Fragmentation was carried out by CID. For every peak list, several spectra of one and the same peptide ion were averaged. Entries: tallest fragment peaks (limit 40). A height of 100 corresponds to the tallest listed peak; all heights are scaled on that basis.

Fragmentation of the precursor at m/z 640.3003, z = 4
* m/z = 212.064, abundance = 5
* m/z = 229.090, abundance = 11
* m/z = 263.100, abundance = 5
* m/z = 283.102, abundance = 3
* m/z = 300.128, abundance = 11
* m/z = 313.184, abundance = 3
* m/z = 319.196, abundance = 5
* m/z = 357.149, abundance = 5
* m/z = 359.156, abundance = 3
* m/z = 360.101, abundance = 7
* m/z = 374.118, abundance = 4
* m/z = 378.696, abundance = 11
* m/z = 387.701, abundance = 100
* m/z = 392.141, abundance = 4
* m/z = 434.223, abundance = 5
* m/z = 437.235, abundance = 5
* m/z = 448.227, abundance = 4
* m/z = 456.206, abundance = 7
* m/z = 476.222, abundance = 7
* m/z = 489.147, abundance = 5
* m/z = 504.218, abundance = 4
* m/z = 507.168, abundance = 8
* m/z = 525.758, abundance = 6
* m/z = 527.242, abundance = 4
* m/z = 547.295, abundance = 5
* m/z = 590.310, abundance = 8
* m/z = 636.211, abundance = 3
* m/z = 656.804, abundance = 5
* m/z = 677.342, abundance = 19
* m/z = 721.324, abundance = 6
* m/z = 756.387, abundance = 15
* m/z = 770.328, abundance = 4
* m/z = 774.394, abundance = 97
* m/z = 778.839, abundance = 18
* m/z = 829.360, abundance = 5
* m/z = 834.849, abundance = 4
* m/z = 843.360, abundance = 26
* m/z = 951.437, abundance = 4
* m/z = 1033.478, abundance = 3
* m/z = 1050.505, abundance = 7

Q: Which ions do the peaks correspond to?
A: 387.701 is y8^2+; 774.394 is y8; 843.360 is b15^2+; 677.342 is y7; 778.839 is b14^2+; 756.387 is y8-H2O; 229.090 is b2; 378.696 is y8-H2O^2+; 300.128 is b3; 507.168 is FDED internal; 590.310 is y6; 476.222 is b9^2+; 456.206 is PSGVD internal; 1050.505 is b10; 360.101 is DED internal; 721.324 is b13^2+; 525.758 is b10^2+; 434.223 is y4; 319.196 is y3; 357.149 is b4; 437.235 is y9^2+; 547.295 is PHNVV internal; 263.100 is FD internal; 212.064 is b2-NH3; 656.804 is b12^2+; 489.147 is DEDE internal; 504.218 is b5; 527.242 is PSGVDA internal; 951.437 is b9; 448.227 is PHNV internal; 374.118 is EDE internal; 392.141 is FDE internal; 834.849 is b15-NH3^2+; 770.328 is b14-NH3^2+; 359.156 is SGVD internal; 1033.478 is b10-NH3; 283.102 is b3-NH3; 313.184 is NVV internal

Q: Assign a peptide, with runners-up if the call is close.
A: NNAGFPHNVVFDEDEVPSGVDATK (prob. 0.99)